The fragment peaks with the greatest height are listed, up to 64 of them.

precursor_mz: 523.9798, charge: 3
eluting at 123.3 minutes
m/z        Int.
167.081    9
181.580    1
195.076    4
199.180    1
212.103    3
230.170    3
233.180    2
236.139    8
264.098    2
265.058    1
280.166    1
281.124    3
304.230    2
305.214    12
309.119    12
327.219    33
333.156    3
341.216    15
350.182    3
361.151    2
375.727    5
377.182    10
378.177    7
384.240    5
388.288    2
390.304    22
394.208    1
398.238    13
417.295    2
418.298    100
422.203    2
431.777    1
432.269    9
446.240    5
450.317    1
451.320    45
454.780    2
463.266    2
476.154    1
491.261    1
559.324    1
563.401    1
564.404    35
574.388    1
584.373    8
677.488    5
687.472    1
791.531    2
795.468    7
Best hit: [TMTpro]-IPS[Phospho]PNILK[TMTpro]
Match confidence: very high, 99%
Chemical formula: C57[13C]14H123N12[15N]4O20P
Mass error: -0.8 ppm
Intensity explained: 61%
Bond coverage: 5 of 7
Species: Homo sapiens
Measured neutral mass: 1568.918 Da
Residues whose order the peaks leave open: P2-P4
Fragment ions: y1 (451.320) | y2 (564.404) | y3 (677.488) | y4 (791.531) | b1 (418.298) | b3-H3PO4 (584.373) | b5-H3PO4 (795.468) | a1 (390.304) | int PN (212.103) | int PS[Phospho] (265.058) | int NIL (341.216) | int PS[Phospho]PN (476.154) | intact tag (305.214)

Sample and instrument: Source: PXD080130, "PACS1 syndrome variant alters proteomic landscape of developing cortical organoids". Taxonomy: Homo sapiens. The digesting enzyme was trypsin. MS/MS on Orbitrap Fusion Lumos, fragmentation by HCD.